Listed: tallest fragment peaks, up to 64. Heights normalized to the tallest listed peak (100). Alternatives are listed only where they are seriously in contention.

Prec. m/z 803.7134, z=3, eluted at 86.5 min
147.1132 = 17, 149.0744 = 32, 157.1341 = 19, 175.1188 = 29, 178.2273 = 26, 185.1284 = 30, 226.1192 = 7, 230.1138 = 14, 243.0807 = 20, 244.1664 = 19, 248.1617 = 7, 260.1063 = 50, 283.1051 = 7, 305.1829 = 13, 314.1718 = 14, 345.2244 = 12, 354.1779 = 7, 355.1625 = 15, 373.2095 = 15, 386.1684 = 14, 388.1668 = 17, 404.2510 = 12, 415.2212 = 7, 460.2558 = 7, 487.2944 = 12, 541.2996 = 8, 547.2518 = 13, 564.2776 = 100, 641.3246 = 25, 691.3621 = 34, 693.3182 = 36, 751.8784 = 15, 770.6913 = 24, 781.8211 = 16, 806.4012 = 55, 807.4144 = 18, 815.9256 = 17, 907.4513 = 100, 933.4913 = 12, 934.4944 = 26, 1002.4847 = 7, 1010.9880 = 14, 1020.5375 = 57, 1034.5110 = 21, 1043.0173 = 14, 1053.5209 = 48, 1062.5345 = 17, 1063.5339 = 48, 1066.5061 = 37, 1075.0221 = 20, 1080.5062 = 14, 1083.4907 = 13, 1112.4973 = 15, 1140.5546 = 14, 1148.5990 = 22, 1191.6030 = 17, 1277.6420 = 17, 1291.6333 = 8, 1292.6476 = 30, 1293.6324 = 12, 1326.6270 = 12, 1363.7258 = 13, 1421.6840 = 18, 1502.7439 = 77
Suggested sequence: MQQENM(ox)KPQEQLTLEPYER via the M+1 peak
Certainty: fairly high
Molecular formula: C101H162N28O36S2
Monoisotopic mass: 2407.1148 Da
Bonds covered: 12 of 18
Stretches of unproven order: M1-Q2, E4-M6, P8-Q9, P16-E18
Identified fragments: 175.1188: y1, 564.2776: y4, 693.3182: y5, 806.4012: y6, 907.4513: y7, 1020.5375: y8, 1148.5990: y9, 1277.6420: y10, 1502.7439: y12, 751.8784: y12^2, 815.9256: y13^2, 1010.9880: y16^2, 1075.0221: y17^2, 260.1063: b2, 388.1668: b3, 547.2518: y4-NH3, 807.4144: y13-NH3^2, 1002.4847: y16-NH3^2, 1043.0173: y17-CH4SO^2, 1066.5061: y17-NH3^2, 243.0807: b2-NH3, 226.1192: int(PQ), 355.1625: int(PQE), 386.1684: int(QQE)

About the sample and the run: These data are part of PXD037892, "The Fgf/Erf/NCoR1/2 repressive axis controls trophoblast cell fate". The sample was obtained from Mus musculus. The peptides result from digestion with trypsin. Frag. method: HCD.